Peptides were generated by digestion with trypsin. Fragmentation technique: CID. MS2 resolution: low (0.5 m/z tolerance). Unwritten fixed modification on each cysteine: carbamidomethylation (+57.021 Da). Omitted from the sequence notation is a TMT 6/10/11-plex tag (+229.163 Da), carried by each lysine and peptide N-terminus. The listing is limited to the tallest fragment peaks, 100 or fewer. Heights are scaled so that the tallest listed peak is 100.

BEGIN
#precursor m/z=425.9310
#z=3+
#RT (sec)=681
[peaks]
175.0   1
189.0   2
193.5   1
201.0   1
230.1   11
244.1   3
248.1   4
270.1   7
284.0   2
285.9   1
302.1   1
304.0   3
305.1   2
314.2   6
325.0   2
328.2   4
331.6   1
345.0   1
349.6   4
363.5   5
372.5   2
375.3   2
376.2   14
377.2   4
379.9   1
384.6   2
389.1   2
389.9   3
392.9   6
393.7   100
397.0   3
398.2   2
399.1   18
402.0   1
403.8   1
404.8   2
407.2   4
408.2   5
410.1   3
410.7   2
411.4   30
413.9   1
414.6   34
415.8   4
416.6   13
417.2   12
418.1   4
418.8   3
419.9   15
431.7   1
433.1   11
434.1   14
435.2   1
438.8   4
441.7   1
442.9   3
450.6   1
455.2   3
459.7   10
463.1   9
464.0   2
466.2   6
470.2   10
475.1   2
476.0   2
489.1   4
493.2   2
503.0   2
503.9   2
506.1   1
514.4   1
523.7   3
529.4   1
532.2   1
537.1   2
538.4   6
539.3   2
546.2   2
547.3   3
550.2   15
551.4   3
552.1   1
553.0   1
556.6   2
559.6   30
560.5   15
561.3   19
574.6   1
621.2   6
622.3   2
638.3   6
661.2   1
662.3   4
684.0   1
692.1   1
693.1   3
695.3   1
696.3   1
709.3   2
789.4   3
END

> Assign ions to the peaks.
376.2 = y1+ +K | 463.1 = y2+ +S | 550.2 = y3+ +S | 621.2 = y4+ +A | 789.4 = y6+ +PA | 470.2 = b2-NH3+ | 419.9 = p-H2O+++ | 377.2 = y1+ iso1 | 464.0 = y2+ iso1 | 551.4 = y3+ iso1 | 622.3 = y4+ iso1

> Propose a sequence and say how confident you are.
  RTPAASSK 99%

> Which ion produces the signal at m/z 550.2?
The m/z 550.2 peak is y3+, meaning the last 3 residues (SSK), charge 1+.

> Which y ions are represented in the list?
y1, y2, y3, y4 and y6.

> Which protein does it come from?
Lethal(2) giant larvae protein homolog 1 (Llgl1, Q80Y17, Mus musculus), residues 676 to 683.

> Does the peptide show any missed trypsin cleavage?
Yes: after R1 (1 in all).